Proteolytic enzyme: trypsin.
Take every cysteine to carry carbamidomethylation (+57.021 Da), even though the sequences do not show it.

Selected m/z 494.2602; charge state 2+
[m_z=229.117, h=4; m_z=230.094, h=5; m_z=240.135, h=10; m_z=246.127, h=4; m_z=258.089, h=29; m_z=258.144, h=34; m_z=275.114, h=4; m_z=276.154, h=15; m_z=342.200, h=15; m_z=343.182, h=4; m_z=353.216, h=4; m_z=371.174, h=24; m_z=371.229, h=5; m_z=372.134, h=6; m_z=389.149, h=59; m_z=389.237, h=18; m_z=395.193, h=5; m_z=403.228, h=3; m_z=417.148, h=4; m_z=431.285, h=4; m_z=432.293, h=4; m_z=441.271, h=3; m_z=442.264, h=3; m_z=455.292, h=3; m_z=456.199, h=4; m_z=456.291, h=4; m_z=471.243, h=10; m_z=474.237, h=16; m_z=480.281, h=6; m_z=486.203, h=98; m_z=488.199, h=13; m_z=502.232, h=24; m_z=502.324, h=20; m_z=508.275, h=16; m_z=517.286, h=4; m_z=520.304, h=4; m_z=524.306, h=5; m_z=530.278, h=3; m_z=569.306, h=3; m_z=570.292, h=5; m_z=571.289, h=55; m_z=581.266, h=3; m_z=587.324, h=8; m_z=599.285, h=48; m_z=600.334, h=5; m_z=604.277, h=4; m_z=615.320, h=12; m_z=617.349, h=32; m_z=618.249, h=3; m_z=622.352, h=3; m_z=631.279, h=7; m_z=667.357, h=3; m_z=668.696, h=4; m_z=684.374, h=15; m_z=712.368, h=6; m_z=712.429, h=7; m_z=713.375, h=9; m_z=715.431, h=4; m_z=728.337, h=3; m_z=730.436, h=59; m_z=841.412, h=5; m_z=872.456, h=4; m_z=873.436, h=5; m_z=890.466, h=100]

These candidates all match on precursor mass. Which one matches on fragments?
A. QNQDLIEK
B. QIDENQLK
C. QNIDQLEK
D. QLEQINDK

Which one? A, QNQDLIEK.

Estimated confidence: 0.90
Identified fragments:
276.154 y2 +EK
389.237 y3 +I
502.324 y4 +L
617.349 y5 +D
371.174 b3 +QNQ
486.203 b4 +D
599.285 b5 +L
712.368 b6 +I
841.412 b7 +E
258.144 y2-H2O
371.229 y3-H2O
600.334 y5-NH3
581.266 b5-H2O
343.182 a3
571.289 a5
684.374 a6